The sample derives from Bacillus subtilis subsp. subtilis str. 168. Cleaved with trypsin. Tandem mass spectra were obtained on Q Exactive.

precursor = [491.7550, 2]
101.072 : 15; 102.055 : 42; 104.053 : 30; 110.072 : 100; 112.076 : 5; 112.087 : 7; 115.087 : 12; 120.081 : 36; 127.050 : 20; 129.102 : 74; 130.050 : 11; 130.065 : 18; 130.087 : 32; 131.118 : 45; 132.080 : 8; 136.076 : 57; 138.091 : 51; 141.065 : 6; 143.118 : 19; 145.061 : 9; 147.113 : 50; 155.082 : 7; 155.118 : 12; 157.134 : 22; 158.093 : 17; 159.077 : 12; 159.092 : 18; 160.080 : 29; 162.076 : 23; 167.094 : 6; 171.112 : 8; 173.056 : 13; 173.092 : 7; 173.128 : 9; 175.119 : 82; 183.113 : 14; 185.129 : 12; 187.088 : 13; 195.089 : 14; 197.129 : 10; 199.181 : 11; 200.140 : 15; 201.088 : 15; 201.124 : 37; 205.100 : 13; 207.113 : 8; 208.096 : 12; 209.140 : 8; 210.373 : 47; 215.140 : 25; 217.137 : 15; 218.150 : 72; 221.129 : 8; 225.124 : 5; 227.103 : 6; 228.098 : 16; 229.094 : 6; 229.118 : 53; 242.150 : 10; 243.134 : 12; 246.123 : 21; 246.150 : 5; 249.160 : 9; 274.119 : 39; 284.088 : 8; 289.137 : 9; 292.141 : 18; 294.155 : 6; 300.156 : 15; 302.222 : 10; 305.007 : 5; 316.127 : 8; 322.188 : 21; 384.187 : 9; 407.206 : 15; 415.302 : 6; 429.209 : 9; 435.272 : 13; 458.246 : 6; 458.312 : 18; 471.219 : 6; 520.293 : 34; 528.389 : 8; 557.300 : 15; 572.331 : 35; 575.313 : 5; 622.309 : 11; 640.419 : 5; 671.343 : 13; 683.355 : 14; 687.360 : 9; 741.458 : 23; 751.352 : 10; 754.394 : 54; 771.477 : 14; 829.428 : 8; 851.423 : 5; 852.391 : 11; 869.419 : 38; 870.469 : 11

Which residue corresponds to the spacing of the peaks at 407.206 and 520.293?
The gap amounts to 113.087; the matching residue is leucine or isoleucine (L/I) at residue mass 113.084.

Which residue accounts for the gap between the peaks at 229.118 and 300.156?
The distance between the peaks is 71.038, which fits the residue mass of alanine (A), 71.037.

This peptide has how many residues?
A total of 8 residues.

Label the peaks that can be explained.
- 104.053: immonium M
- 112.087: immonium R-NH3
- 136.076: immonium Y
- 158.093: y1-NH3
- 175.119: y1
- 201.124: a2
- 229.118: b2
- 289.137: y2-NH3
- 300.156: b3
- 407.206: y3
- 520.293: y4
- 683.355: y5
- 754.394: y6
- 852.391: y7-NH3
- 869.419: y7

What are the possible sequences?
IDAYITMR, probability 99%

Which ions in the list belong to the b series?
b2 and b3.

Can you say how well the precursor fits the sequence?
That is an error of +0.1 ppm, since the calculated m/z is 491.7550.

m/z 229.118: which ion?
m/z 229.118 represents b2, namely the first 2 residues (ID), charge 1+.